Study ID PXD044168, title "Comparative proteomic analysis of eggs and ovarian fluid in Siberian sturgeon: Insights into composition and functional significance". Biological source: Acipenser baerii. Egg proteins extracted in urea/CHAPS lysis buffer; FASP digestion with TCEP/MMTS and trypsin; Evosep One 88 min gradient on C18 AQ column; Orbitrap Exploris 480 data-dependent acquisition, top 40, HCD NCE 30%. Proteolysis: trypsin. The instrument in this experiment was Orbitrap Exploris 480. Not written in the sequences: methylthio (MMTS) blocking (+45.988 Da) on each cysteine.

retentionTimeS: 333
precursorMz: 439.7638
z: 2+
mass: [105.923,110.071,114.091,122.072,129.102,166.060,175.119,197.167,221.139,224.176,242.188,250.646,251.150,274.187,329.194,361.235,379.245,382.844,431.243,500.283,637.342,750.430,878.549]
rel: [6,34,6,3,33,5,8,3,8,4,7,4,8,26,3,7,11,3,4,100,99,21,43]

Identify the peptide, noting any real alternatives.
#1 KLHPEVR	high, 99%

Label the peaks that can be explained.
mz,ion
110.071,imm H
175.119,y1
224.176,b2-H2O
242.188,b2
250.646,y4++
251.150,int(LH)
274.187,y2
361.235,b3-H2O
379.245,b3
500.283,y4
637.342,y5
750.430,y6